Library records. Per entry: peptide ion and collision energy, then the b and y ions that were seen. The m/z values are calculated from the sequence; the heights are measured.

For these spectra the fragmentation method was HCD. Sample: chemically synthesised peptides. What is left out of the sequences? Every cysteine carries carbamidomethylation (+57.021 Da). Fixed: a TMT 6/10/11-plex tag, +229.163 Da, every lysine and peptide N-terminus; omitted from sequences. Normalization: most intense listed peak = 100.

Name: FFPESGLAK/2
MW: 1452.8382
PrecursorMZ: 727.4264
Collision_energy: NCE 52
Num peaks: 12
376.276 32 y1
377.239 100 b1
447.313 21 y2
524.307 20 b2
560.397 4 y3
617.418 5 y4
704.450 6 y5
750.402 3 b4
833.493 1 y6
837.434 1 b5
894.456 1 b6
930.546 2 y7

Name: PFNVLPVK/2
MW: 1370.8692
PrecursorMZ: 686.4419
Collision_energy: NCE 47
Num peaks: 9
327.223 4 b1
376.276 84 y1
474.291 30 b2
572.397 73 y3
588.334 100 b3
685.481 13 y4
687.403 38 b4
784.549 1 y5
800.487 14 b5

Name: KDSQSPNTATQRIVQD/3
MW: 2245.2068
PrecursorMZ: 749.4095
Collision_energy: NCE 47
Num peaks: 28
134.045 6 y1
262.103 8 y2
294.218 5 b1++
351.731 100 b2++
361.172 1 y3
395.247 23 b3++
459.276 34 b4++
502.792 29 b5++
551.319 4 b6++
587.428 8 b1
608.340 23 b7++
630.357 7 y5
658.864 9 b8++
694.383 5 b9++
702.455 19 b2
744.907 2 b10++
758.416 6 y6
789.487 7 b3
859.463 8 y7
917.546 9 b4
930.500 9 y8
1004.578 6 b5
1031.548 8 y9
1145.591 7 y10
1215.673 2 b7
1242.644 8 y11
1329.676 2 y12
1544.766 2 y14

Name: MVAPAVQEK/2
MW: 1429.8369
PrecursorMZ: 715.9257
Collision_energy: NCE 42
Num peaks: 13
361.211 100 b1
376.276 72 y1
402.245 5 y5++
460.279 71 b2
505.318 26 y2
531.316 52 b3
633.377 27 y3
699.406 15 b5
732.445 12 y4
798.474 9 b6
900.535 37 y6
926.533 6 b7
971.572 11 y7

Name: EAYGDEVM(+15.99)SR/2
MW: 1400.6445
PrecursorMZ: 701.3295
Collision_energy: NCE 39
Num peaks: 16
175.119 57 y1
262.151 28 y2
359.213 80 b1
409.186 2 y3
430.250 50 b2
508.255 7 y4
593.313 29 b3
637.297 12 y5
650.335 13 b4
752.324 1 y6
765.362 100 b5
894.404 68 b6
972.409 2 y8
993.473 23 b7
1043.446 3 y9
1140.508 2 b8

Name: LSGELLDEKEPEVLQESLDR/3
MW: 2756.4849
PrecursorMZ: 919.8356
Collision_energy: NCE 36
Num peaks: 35
175.119 96 y1
290.146 4 y2
343.254 38 b1
403.230 4 y3
430.286 19 b2
487.308 15 b3
490.262 35 y4
616.350 42 b4
619.305 8 y5
722.427 31 b9++
729.434 31 b5
747.363 12 y6
786.948 81 b10++
835.474 4 b11++
836.459 31 y12++
842.518 15 b6
860.447 19 y7
899.996 42 b12++
900.981 100 y13++
949.530 35 b13++
957.545 85 b7
959.516 31 y8
1006.072 19 b14++
1015.036 8 y15++
1070.101 12 b15++
1071.578 12 y16++
1086.588 15 b8
1088.558 8 y9
1134.622 15 b16++
1164.610 12 y18++
1178.138 4 b17++
1185.611 88 y10
1208.126 31 y19++
1292.194 31 b19++
1314.654 19 y11

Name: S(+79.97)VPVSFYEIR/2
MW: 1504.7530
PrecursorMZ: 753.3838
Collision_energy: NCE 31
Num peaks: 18
175.119 50 y1
288.203 100 y2
397.169 50 b1
417.246 4 y3
496.237 5 b2
505.769 4 y8++
580.309 5 y4
692.358 9 b4
727.377 6 y5
779.390 2 b5
814.409 13 y6
913.478 6 y7
926.459 3 b6
1010.531 90 y8
1089.522 3 b7
1109.599 27 y9
1218.565 6 b8
1331.649 2 b9

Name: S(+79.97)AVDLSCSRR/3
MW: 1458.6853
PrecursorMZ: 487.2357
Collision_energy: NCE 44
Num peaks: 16
175.119 100 y1
209.630 7 y3++
289.645 7 y4++
331.220 7 y2
333.161 13 y5++
389.703 81 y6++
397.169 15 b1
418.252 6 y3
447.217 8 y7++
496.751 3 y8++
532.269 4 y9++
567.274 8 b3
578.283 5 y4
665.315 5 y5
682.301 14 b4
778.399 3 y6

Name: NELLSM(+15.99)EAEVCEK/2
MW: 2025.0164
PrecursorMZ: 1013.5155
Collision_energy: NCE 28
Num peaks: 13
344.213 20 b1
376.276 60 y1
473.256 80 b2
505.318 20 y2
586.340 80 b3
665.349 60 y3
699.424 100 b4
764.417 40 y4
786.456 40 b5
893.460 20 y5
964.497 40 y6
1093.540 20 y7
1327.607 20 y9